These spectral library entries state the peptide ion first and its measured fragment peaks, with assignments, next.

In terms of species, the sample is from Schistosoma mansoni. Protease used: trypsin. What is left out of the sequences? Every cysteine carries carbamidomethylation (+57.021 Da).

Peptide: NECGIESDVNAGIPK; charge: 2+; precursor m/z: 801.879
116.017 / 4
120.081 / 3
129.066 / 3 int. AG
129.103 / 33 y(1)-H2O
130.086 / 18 y(1)-NH3
133.043 / 27 imm. C(cam)
136.076 / 26
143.118 / 5
147.113 / 34 y(1)
157.061 / 5
158.093 / 13 int. NA-CO
167.093 / 11
175.120 / 5
181.061 / 6
186.088 / 15 int. NA
187.109 / 3
199.072 / 9
207.113 / 18
216.098 / 28 a(2)
218.060 / 22 int. CG
226.082 / 16 b(2)-H2O
226.156 / 14 y(2)-H2O
235.108 / 22
243.109 / 6 int. NAG
243.133 / 3 int. IE
244.093 / 39 b(2)
244.166 / 100 y(2)
246.182 / 5
261.119 / 3
266.077 / 6
280.177 / 5
289.162 / 5
296.089 / 4
301.115 / 5
303.150 / 12
312.157 / 3
331.145 / 17 int. CGI
353.111 / 3
356.195 / 3 int. NAGI
357.087 / 6
357.249 / 5 y(3)
370.137 / 13
375.098 / 5
387.097 / 6 b(3)-NH3
395.296 / 4
395.341 / 7
395.371 / 9
395.395 / 3
403.199 / 4
404.124 / 27 b(3)
413.169 / 3
414.216 / 3
414.273 / 10 y(4)
438.237 / 6
442.178 / 4
457.207 / 4
460.186 / 5 int. ECGI
461.148 / 20 b(4)
485.309 / 8 y(5)
487.217 / 4
511.002 / 3
527.211 / 6
544.233 / 7
545.222 / 3
546.233 / 10
598.248 / 5
599.354 / 12 y(6)
634.334 / 5
640.298 / 6
656.257 / 5
673.280 / 10
698.424 / 13 y(7)
753.864 / 5
769.338 / 8
774.428 / 42
785.391 / 4
786.366 / 6
813.443 / 7 y(8)
827.354 / 4
843.381 / 5
900.478 / 58 y(9)
903.062 / 5
953.139 / 4
1011.515 / 7 y(10)-H2O
1029.523 / 80 y(10)
1142.610 / 6 y(11)
1143.625 / 7
1171.542 / 8
1182.647 / 5
1199.626 / 36 y(12)
1230.425 / 6
1258.434 / 25
1329.510 / 10
1357.498 / 9
1359.658 / 17 y(13)
1462.199 / 5
1474.916 / 5
1581.213 / 30
1581.479 / 28
1581.659 / 9
Posterior probability: 0.99

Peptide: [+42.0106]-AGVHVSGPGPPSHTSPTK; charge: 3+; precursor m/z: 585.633
126.055 / 6
127.087 / 8
128.156 / 4
128.162 / 5
129.066 / 23
129.102 / 98 y(1)-H2O
130.086 / 42 y(1)-NH3
136.076 / 26
141.102 / 5
147.113 / 50 y(1)
147.123 / 4
148.061 / 5
155.081 / 4
157.097 / 6
159.076 / 5
159.112 / 6
167.082 / 6
170.627 / 5
175.119 / 7
181.075 / 4
190.609 / 4
195.076 / 6
198.087 / 11
199.537 / 5
199.549 / 27
199.560 / 5
199.575 / 4
200.234 / 5
201.123 / 6
206.888 / 5
209.139 / 9
212.103 / 14 int. GPG
216.098 / 7
217.082 / 7
227.103 / 5
228.155 / 4
229.118 / 21
237.123 / 5
237.135 / 12
240.098 / 93
240.134 / 6
241.081 / 4
242.114 / 4 int. SGP
242.150 / 7 a(3)
242.187 / 9
243.108 / 5
244.166 / 10
246.182 / 7
254.150 / 6
258.145 / 20 y(5)-H2O++
259.092 / 6
272.160 / 5
282.144 / 7 int. PPS
285.119 / 5
288.364 / 6
311.172 / 28
316.113 / 6
339.166 / 47 int. GPPS
345.213 / 12 y(3)
357.176 / 5
365.183 / 9
386.242 / 5
387.187 / 8 int. TSPT
395.124 / 5
404.251 / 11
407.203 / 55 b(4)
409.244 / 17
432.246 / 6 y(4)
453.434 / 5
506.271 / 38 b(5)
517.335 / 26
521.937 / 6
539.283 / 6
557.295 / 13
575.295 / 6 b(6)-H2O
593.304 / 12 b(6)
632.312 / 24 b(7)-H2O
637.508 / 7
650.324 / 39 b(7)
669.393 / 12
696.354 / 9
697.358 / 23
703.399 / 100
743.344 / 12
757.380 / 7 y(7)
767.392 / 15
768.400 / 46
804.400 / 61 b(9)
814.428 / 34
832.441 / 74
854.436 / 82 y(8)
895.484 / 16
931.506 / 38
951.488 / 15 y(9)
954.484 / 7
1008.505 / 9 y(10)
1196.198 / 9
1249.611 / 13 y(13)
1577.057 / 10
Posterior probability: 0.99